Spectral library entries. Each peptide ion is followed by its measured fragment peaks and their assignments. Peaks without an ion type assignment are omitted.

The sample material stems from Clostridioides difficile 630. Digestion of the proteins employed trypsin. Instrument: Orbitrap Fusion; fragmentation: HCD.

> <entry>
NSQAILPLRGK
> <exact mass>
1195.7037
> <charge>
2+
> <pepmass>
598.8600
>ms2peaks
570.372, 100 = y5
683.458, 85 = y6
867.577, 78 = y8
796.542, 63 = y7
401.178, 42 = b4
330.141, 30 = b3
216.098, 20 = int. SQ
995.638, 16 = y9
312.129, 14 = b3-H2O
202.082, 14 = b2
147.113, 13 = y1
287.136, 12 = int. SQA
313.111, 12 = b3-NH3
174.087, 10 = a2
384.152, 10 = b4-NH3
553.347, 9 = y5-NH3
200.103, 7 = int. QA
978.602, 7 = y9-NH3
313.186, 6 = int. QAI
383.169, 6 = b4-H2O
473.319, 5 = y4
367.247, 5 = int. PLR
514.262, 4 = b5
486.268, 4 = a5
END
Probability correct: 0.99

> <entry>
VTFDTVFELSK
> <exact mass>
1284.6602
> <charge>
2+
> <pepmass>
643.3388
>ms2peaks
173.129, 100 = a2
623.339, 74 = y5
938.486, 68 = y8
201.123, 55 = b2
221.129, 53 = int. TF-CO
823.444, 45 = y7
1085.563, 43 = y9
364.151, 30 = int. TFD
347.232, 29 = y3
476.275, 28 = y4
234.146, 27 = y2
183.114, 25 = b2-H2O
722.414, 22 = y6
277.118, 21 = int. FE
346.142, 20 = int. TFD-H2O
249.124, 17 = int. TF
263.102, 16 = int. FD
147.113, 15 = y1
445.211, 13 = b4-H2O
463.223, 13 = b4
298.141, 12 = int. DTV-H2O
235.110, 12 = int. FD-CO
316.150, 11 = int. DTV
216.135, 10 = y2-H2O
END
Probability correct: 0.99